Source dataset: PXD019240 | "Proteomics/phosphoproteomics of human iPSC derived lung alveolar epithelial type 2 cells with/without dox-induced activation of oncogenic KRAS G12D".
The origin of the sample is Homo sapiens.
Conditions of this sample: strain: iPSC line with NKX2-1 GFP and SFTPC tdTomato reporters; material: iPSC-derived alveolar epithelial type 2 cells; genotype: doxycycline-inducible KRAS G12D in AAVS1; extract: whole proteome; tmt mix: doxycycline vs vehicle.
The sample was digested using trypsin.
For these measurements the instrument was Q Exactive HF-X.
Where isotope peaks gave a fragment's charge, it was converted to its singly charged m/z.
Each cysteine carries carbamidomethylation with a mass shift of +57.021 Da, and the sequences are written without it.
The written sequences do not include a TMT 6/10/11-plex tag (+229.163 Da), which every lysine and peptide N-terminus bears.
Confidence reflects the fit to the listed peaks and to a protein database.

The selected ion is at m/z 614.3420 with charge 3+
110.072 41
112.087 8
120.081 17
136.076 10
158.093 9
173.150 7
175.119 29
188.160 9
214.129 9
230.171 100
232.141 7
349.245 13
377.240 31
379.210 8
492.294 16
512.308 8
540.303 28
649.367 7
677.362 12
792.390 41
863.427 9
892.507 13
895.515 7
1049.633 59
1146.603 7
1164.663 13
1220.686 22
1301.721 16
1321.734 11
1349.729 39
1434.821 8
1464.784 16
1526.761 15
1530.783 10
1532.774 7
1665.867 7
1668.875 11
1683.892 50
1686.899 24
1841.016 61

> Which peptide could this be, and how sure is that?
- FYHDAKEIFGR [99%]

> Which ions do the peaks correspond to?
m/z 230.171: intact tag
m/z 1841.016: prec
m/z 1049.633: y7
m/z 792.390: b4
m/z 110.072: immonium H
m/z 1349.729: b7
m/z 377.240: b1
m/z 175.119: y1
m/z 540.303: b2
m/z 1220.686: b6
m/z 120.081: immonium F
m/z 1464.784: y10
m/z 492.294: y4
m/z 1301.721: y9
m/z 1164.663: y8
m/z 349.245: a1
m/z 677.362: b3
m/z 1321.734: a7
m/z 136.076: immonium Y
m/z 214.129: y2-H2O
m/z 158.093: y1-NH3
m/z 863.427: b5
m/z 512.308: a2
m/z 379.210: y3
m/z 112.087: immonium R-NH3
m/z 649.367: a3
m/z 232.141: y2

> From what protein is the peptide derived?
Spectrin beta chain, non-erythrocytic 1 (SPTBN1, Q01082), residues 1810 to 1820.